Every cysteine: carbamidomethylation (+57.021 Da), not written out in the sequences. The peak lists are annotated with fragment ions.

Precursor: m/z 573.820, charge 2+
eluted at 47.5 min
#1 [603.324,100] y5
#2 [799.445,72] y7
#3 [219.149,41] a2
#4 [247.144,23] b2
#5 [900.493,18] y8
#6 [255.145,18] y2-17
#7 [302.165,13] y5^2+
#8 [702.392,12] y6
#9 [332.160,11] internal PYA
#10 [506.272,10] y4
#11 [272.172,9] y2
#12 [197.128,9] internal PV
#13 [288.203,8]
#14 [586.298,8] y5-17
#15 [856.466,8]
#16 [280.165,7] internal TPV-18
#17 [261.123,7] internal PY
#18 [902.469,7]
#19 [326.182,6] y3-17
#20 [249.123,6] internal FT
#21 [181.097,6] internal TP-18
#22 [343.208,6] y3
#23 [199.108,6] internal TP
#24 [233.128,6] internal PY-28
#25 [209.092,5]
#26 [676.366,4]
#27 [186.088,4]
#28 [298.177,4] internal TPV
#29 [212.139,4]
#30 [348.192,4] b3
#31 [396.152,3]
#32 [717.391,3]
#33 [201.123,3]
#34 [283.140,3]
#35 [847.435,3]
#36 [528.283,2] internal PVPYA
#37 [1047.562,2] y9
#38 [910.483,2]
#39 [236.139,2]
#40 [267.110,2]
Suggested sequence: VFTPVPYAPR
ID confidence: 0.99
Modifications: none
Monoisotopic mass: 1145.6233 Da
Protein: Dynein heavy chain (LMXM_33_3880, E9B5I1)
Species: Leishmania mexicana

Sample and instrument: The sample was obtained from Leishmania mexicana MHOM/GT/2001/U1103. Digestion protease: trypsin. Fragmentation: HCD; instrument: Q Exactive.